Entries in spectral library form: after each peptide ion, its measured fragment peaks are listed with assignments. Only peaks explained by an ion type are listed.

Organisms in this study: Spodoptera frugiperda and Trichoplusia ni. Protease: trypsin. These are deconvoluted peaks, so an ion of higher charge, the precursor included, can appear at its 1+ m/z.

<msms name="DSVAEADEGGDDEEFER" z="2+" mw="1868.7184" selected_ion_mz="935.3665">
<mz>284.124 1053.409 175.119 1368.516 1297.479 302.134 1182.453 709.313 201.087 824.340 373.171 1497.558 203.066 451.229 996.387 1164.441 1568.594 580.272 272.123 316.114 173.092 387.149 171.113 304.161 1479.550 245.076 939.365 298.103 300.155 484.205 187.107 175.071 355.160 502.216 185.055 1279.465 187.071 691.306 274.139 143.118 159.113 158.092</mz>
<height>999 855 654 612 540 528 511 425 412 373 277 272 248 239 238 212 210 176 147 133 131 131 123 109 105 99 96 90 83 76 74 73 71 69 68 68 62 60 59 56 53 50</height>
<assignment>"b3-H2O" "y9" "y1" "y12" "y11" "b3" "y10" "y5" "int AE" "y6" "b4" "y13" "b2" "y3" "y8" "y10-H2O" "y14" "y4" "int AEA" "int EAD" "int AE-CO" "int AEAD" "int VA" "y2" "y13-H2O" "int DE" "y7" "int EAD-H2O" "int VAE" "b5-H2O" "int SV" "a2" "b4-H2O" "b5" "b2-H2O" "y11-H2O" "int AD" "y5-H2O" "a3" "int VA-CO" "int SV-CO" "y1-NH3"</assignment>
</msms>
P(correct): 0.99

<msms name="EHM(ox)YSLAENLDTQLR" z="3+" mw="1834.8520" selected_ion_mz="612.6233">
<mz>632.337 517.311 175.119 288.203 646.228 267.109 396.134 110.072 745.424 136.076 664.239 859.464 201.087 414.144 759.313 183.077 249.099 226.082 848.359 777.323 971.483 842.440 416.262 559.196 271.176 988.503 173.092 350.146 577.207 158.092 749.331 977.401 244.093</mz>
<height>999 850 493 366 308 266 261 255 248 228 194 185 181 173 170 166 166 151 151 146 127 125 108 104 101 98 91 88 87 83 82 77 74</height>
<assignment>"y5" "y4" "y1" "y2" "b5-H2O" "b2" "b3-H2O" "imm(H)" "y6" "imm(Y)" "b5" "y7" "int AE" "b3" "b6-H2O" "int AE-H2O" "b2-H2O" "int EN-H2O" "b7" "b6" "y8-NH3" "y7-NH3" "y3" "b4-H2O" "y2-NH3" "y8" "int AE-CO" "b3-CH4SO" "b4" "y1-NH3" "a6" "b8" "int EN"</assignment>
</msms>
P(correct): 0.99

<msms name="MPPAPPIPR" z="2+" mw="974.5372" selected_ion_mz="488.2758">
<mz>747.451 579.361 844.504 201.106 482.309 650.398 266.150 562.336 169.097 141.102 326.152 308.197 272.172 229.100 175.119 255.145 195.113 476.288 369.196 414.246 397.187 363.203 167.118 241.658 317.193 573.342</mz>
<height>999 749 344 188 109 103 94 93 85 82 78 71 70 67 61 52 40 22 20 19 19 17 15 15 15 13</height>
<assignment>"y7" "y5" "y8" "a2" "y4" "y6" "int PPA" "y5-NH3" "int PA" "int PA-CO" "b3" "int PPI" "y2" "b2" "y1" "y2-NH3" "int PP" "int PAPPI" "a4" "y8-NH3 2+" "b4" "int PPAP" "int PP-CO" "y4 2+" "y6-NH3 2+" "int PPAPPI"</assignment>
</msms>
P(correct): 0.99